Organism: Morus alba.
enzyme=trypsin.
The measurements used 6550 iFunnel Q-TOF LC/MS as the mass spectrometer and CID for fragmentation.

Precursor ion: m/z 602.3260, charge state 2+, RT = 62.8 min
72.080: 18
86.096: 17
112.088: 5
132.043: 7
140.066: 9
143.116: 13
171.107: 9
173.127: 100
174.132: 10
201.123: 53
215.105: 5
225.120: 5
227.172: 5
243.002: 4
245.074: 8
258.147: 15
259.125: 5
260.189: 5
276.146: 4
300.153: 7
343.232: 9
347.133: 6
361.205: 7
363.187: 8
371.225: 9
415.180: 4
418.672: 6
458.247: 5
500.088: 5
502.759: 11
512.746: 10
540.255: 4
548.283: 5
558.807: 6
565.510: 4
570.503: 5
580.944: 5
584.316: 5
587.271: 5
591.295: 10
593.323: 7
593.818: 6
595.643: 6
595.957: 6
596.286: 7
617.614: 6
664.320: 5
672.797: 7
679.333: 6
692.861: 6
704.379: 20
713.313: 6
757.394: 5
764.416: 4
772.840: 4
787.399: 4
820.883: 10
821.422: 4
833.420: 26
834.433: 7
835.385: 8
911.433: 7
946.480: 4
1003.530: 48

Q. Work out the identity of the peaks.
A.
a2	173.127
b2	201.123
y9	1003.530
y7	833.420
y6	704.379
L/I immonium	86.096
b3	258.147
y5	591.295
a2 iso1	174.132
a4	343.232
b4	371.225
y3	363.187
int GLE	300.153
prec-H2O 2+	593.323
prec-NH3 2+	593.818
y10 2+	558.807
y2-NH3	259.125

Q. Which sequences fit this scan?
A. SLGLELDLSEK - almost certain, 99%